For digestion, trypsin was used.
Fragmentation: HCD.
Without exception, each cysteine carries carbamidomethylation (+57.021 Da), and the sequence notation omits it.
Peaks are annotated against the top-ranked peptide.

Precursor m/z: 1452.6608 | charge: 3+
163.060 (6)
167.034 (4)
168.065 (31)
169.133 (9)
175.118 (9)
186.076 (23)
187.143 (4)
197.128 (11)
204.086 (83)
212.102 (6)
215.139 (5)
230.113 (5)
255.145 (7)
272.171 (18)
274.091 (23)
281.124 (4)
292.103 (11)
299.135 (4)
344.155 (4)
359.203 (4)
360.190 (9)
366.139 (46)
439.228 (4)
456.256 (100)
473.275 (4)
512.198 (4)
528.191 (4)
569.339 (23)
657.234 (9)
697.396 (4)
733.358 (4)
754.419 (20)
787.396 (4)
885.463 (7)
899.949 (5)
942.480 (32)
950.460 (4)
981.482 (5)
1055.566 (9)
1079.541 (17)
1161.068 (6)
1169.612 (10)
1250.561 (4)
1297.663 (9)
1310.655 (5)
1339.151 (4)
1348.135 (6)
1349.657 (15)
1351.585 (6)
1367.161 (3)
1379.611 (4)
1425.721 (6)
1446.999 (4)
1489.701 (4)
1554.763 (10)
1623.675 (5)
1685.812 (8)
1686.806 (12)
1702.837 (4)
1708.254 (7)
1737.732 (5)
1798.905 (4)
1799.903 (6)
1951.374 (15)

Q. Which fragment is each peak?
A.
  175.118 y1
  272.171 y2
  359.203 y3
  456.256 y4
  569.339 y5
  697.396 y6
  754.419 y7
  885.463 y8
  942.480 y9
  1055.566 y10
  1169.612 y11
  1297.663 y12
  1425.721 y13
  1554.763 y14
  1685.812 y15
  1798.905 y16
  899.949 y16^2
  981.482 y17^2
  1079.541 y19^2
  1161.068 y20^2
  1367.161 y25^2
  215.139 b2
  787.396 b7
  950.460 b8
  1250.561 b11
  1379.611 b12
  1623.675 b14
  1737.732 b16
  255.145 y2-17
  439.228 y4-17
  197.128 b2-18
  187.143 a2
  1446.999 p-17^3
  212.102 int(PN)
  230.113 int(TQ)
  281.124 int(PNS-18)
  299.135 int(PNS)
  344.155 int(TQN)
  360.190 int(YPV)
  473.275 int(PVYL)
  733.358 int(PVYLME)
  1686.806 y15 isotope
  1799.903 y16 isotope

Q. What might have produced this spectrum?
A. TLTQNTQYNDAEDEGGPNSYPVYLMEQQNLGMGQIPSPR - 0.99